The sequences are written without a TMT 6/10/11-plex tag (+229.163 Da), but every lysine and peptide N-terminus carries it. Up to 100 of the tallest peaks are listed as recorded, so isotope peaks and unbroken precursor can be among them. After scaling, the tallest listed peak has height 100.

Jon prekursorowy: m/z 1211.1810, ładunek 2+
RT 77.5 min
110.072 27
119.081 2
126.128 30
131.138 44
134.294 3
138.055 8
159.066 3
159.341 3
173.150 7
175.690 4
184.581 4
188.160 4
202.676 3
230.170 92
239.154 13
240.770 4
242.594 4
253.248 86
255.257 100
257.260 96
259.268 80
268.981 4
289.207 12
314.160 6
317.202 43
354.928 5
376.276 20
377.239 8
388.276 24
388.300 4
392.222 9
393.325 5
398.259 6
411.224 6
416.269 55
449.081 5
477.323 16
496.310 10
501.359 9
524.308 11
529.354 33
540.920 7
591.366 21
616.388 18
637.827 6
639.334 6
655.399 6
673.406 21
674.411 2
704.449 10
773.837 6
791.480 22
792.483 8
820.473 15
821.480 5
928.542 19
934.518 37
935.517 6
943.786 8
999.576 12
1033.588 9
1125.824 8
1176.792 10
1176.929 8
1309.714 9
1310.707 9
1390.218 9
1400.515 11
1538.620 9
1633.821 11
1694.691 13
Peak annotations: 376.276 [y1+], 477.323 [y2+], 591.366 [y3+], 704.449 [y4+], 791.480 [y5+], 928.542 [y6+], 999.576 [y7+], 317.202 [b1+], 416.269 [b2+], 529.354 [b3+], 616.388 [b4+], 673.406 [b5+], 820.473 [b6+], 934.518 [b7+], 1033.588 [b8+], 398.259 [b2-H2O+], 655.399 [b5-H2O+], 289.207 [a1+], 388.276 [a2+], 501.359 [a3+], 792.483 [a6+], 110.072 [imm H], 230.170 [whole tag], 126.128 [tag reporter], 131.138 [tag reporter], 674.411 [b5+ isotope], 821.480 [b6+ isotope], 935.517 [b7+ isotope]
Best candidate: SVLSGFNVEFLAHSLNTK
Assignment confidence: 99%
PTMs: only the fixed ones; Chemical formula: C105[13C]8H179N25[15N]2O31; Calculated mass: 2420.3469 Da; Explained intensity: 50%; Precursor neutral mass: 2420.347 Da; Order not shown by the fragments: E9-L11

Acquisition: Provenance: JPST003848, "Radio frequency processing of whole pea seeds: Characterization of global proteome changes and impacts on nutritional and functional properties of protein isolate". The sample was taken from Lathyrus oleraceus subsp. oleraceus. Protein isolate from pea seeds, TMT labelling, fractionation into 8 fractions per plex, LC-MS/MS on Q Exactive. Recorded for this sample: material: seed protein isolate. Cleaved with trypsin. The instrument used was Q Exactive.